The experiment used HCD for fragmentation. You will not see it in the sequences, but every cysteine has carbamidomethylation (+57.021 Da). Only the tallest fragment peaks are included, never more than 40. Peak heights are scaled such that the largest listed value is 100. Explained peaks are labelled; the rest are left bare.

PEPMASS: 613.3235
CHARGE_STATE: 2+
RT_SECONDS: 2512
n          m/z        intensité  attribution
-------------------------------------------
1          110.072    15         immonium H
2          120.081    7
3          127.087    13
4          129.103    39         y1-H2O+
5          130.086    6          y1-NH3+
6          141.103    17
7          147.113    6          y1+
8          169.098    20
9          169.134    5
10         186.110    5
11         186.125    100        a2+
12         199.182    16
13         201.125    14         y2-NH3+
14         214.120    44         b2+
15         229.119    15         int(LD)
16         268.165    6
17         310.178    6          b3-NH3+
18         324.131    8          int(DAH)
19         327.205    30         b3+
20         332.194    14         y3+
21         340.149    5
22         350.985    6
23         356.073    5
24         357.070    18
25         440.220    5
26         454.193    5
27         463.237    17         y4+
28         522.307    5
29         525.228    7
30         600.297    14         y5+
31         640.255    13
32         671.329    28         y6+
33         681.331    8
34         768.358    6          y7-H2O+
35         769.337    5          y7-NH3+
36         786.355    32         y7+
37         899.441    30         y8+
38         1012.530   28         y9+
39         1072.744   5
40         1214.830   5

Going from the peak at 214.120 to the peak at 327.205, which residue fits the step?
gap=113.085; residue=leucine or isoleucine (L/I); residue mass=113.084

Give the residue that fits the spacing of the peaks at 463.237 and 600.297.
Peak-to-peak difference 137.060; matches histidine (H), residue mass 137.059.

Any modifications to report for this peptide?
No, none to report.

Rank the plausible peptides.
NVLLDAHMNAK (very strong)

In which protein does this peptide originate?
5'-AMP-activated protein kinase catalytic subunit alpha-2 (PRKAA2, P54646), residues 144 to 154; the same sequence is also encoded elsewhere (other genes: 1).

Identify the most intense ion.
m/z 186.125: a2+, the first 2 residues (NV), charge 1+, minus CO.

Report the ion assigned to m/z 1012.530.
The signal at m/z 1012.530 is annotated y9+: the last 9 residues (LLDAHMNAK), charge 1+.

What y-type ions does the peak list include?
y1, y3, y4, y5, y6, y7, y8 and y9.